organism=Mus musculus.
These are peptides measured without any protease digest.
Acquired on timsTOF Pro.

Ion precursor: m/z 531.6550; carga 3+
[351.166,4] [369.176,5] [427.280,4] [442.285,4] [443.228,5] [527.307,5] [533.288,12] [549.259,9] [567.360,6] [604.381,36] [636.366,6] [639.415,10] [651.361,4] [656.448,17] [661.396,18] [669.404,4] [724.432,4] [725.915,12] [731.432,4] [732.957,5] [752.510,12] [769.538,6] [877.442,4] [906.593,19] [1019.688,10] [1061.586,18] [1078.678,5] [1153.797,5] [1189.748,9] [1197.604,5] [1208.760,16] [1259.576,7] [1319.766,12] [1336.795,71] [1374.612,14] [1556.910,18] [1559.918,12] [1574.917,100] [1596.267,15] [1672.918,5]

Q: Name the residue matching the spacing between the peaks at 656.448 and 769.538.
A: With a residue mass of 113.084, leucine or isoleucine (L/I) matches the gap of 113.090.

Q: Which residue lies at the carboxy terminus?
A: That is arginine (R).

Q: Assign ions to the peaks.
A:
* 1336.795 = y11
* 604.381 = y10++
* 906.593 = y7
* 656.448 = y5
* 752.510 = y6-NH3
* 1319.766 = y11-NH3
* 1019.688 = y8
* 639.415 = y5-NH3
* 1189.748 = y10-H2O
* 769.538 = y6
* 732.957 = y12++
* 369.176 = b3-NH3
* 724.432 = y12-NH3++
* 427.280 = y3-NH3

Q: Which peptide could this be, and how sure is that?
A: QKESTLHLVLRLR, probability 99%